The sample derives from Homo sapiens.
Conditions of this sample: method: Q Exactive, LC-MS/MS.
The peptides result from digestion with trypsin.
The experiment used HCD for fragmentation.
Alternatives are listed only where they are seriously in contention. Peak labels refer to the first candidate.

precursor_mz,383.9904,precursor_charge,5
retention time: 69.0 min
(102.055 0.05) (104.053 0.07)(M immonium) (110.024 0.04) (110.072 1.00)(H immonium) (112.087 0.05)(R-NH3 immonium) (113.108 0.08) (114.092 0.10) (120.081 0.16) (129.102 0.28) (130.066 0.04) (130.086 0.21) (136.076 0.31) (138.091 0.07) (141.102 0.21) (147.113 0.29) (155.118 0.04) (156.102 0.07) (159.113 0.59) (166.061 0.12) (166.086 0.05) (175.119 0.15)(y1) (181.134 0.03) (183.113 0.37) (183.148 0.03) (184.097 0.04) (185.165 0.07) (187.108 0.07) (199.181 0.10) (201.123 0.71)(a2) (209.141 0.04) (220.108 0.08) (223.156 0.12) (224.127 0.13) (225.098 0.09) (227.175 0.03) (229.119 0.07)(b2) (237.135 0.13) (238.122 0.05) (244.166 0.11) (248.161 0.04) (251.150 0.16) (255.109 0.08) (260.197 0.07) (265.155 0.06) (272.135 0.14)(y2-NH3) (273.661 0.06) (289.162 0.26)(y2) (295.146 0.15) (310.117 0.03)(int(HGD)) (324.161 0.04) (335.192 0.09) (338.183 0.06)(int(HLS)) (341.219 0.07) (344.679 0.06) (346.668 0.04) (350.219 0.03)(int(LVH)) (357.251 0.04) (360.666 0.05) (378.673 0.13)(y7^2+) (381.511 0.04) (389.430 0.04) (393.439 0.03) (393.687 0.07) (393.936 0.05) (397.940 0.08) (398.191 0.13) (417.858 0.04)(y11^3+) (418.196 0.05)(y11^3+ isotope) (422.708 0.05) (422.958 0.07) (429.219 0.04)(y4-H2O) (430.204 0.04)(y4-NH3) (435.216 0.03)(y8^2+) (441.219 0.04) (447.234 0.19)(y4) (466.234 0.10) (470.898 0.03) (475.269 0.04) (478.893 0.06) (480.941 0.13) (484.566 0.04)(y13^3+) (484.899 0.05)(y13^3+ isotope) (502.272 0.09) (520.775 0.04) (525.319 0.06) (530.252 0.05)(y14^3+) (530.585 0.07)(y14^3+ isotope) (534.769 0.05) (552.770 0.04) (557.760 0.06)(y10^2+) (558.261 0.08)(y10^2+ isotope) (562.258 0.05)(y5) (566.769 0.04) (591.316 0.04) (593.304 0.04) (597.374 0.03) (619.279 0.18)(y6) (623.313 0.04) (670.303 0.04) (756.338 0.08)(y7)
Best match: DLVHLSHNMLHGDGTNR
Certainty: high, 99%
PTMs: none | Chemical formula: C79H126N28O26S | Calculated mass: 1914.9119 Da | Error: +1.9 ppm | Cleavages seen: 12 of 16 | Protein: Carnitine O-palmitoyltransferase 2, mitochondrial (CPT2, P23786) | Observed mass: 1914.916 Da | Residues the ladder does not order: D1-L2, L5-S6, N8-M9, G14-T15